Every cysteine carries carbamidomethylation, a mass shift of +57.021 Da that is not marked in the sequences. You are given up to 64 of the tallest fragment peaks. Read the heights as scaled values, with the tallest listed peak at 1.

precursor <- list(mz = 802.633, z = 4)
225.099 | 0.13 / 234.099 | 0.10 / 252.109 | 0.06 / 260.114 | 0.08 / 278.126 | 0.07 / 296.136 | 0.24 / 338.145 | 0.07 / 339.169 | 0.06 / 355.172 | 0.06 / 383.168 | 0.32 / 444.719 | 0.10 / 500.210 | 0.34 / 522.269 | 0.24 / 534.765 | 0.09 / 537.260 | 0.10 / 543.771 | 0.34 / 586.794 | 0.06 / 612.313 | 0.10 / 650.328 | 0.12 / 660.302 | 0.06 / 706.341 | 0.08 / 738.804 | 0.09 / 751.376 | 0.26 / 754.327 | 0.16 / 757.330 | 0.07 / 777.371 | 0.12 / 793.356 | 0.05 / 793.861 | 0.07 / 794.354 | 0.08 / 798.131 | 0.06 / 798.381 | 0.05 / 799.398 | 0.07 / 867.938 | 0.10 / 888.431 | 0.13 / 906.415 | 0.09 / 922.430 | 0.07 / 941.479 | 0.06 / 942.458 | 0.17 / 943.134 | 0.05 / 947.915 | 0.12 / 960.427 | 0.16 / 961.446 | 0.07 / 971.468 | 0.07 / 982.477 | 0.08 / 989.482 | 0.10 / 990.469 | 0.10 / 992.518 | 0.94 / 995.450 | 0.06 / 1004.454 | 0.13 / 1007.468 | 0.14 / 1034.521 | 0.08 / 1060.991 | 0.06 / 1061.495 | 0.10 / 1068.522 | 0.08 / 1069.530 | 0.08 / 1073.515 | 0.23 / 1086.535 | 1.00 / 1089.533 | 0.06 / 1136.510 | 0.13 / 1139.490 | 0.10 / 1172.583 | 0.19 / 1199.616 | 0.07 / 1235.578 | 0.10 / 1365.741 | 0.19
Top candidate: GTHSPESDSIQWFHNGNLIPTHTQPSYR at M+1
Probability correct: 0.90
Mods: none
Calculated mass: 3205.4966 Da
Matched intensity: 50%
Cleavages seen: 13 of 27
Order taken from the database: G1-H3, P5-Q11, H14-N17, P25-R28
Fragment ions: 225.10 = internal-HS | 252.11 = internal-HN | 278.13 = b3-H2O | 296.14 = b3 | 355.17 = a4 | 383.17 = b4 | 444.72 = y7++ | 522.27 = y4 | 534.77 = y9-H2O++ | 543.77 = y9++ | 650.33 = y5 | 751.38 = y6 | 798.13 = parent-NH3++++ | 798.38 = parent-NH3++++ 13C | 867.94 = y15++ | 888.43 = y7 | 941.48 = y16++ | 947.92 = b17++ | 971.47 = y8-H2O | 989.48 = y8 | 995.45 = b18-H2O++ | 1004.45 = b18++ | 1034.52 = y17++ | 1060.99 = b19++ | 1061.50 = b19++ 13C | 1068.52 = y9-H2O | 1069.53 = y9-H2O 13C | 1086.54 = y9 | 1089.53 = y18-H2O++ | 1139.49 = b11 | 1199.62 = y10

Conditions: The origin of the sample is Homo sapiens. Recorded for this sample: material: high-grade serous ovarian tumour tissue; clinical group: high-grade serous ovarian cancer. The digesting enzyme was trypsin. Fragmentation technique: HCD.